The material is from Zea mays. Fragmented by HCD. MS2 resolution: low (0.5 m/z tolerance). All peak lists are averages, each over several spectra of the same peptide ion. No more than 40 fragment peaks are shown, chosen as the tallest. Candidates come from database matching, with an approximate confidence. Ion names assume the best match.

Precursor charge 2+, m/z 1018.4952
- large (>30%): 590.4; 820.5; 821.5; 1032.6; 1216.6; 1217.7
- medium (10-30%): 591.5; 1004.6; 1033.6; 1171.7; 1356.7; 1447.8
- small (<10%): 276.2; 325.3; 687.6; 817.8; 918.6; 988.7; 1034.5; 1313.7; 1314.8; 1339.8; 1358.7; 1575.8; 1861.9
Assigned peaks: 276.2 y2+ +TR | 590.4 y4+ +QW | 820.5 y6+ +TE | 1032.6 y8+ +PD | 687.6 y11++ +GQR | 1004.6 b9+ | 1216.6 b11+ +PD | 1861.9 b16+ | 918.6 y7-NH3+ | 1171.7 y9-NH3+ | 1356.7 y11-NH3+ | 591.5 y4+ isotope | 821.5 y6+ isotope | 1033.6 y8+ isotope | 1217.7 b11+ isotope
Best match: GTEVYLGQRPDTEQWTR [0.90]
Modified residues: none
Formula: C88H134N26O30
Theoretical neutral mass: 2034.9759 Da
Intensity explained: 88%
Cleavages seen: 6 of 16
Stretches of unproven order: G1-L6, G7-R9, P10-D11, T12-E13, Q14-W15